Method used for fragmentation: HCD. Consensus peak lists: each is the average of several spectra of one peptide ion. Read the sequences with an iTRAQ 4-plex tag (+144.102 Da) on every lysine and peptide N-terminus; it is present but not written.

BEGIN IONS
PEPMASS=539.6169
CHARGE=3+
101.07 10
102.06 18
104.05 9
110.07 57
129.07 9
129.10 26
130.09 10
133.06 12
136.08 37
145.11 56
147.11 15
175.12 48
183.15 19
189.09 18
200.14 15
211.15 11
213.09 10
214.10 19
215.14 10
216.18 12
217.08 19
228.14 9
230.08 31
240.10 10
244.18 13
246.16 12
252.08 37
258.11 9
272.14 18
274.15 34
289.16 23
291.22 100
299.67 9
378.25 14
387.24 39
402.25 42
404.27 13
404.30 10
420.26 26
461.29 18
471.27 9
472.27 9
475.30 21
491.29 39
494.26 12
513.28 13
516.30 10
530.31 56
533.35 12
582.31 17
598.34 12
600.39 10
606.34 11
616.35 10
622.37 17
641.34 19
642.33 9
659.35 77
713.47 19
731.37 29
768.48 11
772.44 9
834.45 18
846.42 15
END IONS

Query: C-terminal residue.
Arginine [R].

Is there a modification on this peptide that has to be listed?
No, none to report.

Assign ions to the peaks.
101.07 is imm Q, 102.06 is imm E, 145.11 is intact tag, 175.12 is y1, 246.16 is a1, 272.14 is y2-NH3, 274.15 is b1, 289.16 is y2, 387.24 is b2, 402.25 is y3, 513.28 is y4-NH3, 530.31 is y4, 598.34 is b4-H2O, 616.35 is b4, 641.34 is y5-H2O, 659.35 is y5, 731.37 is b5, 772.44 is y6

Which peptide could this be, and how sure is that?
EIQTDNIEQINR - almost certain

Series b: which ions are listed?
b1, b2, b4 and b5.

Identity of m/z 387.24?
You are looking at b2 at m/z 387.24, which corresponds to the first 2 residues (EI), charge 1+.

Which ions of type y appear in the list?
y1, y2, y3, y4, y5 and y6.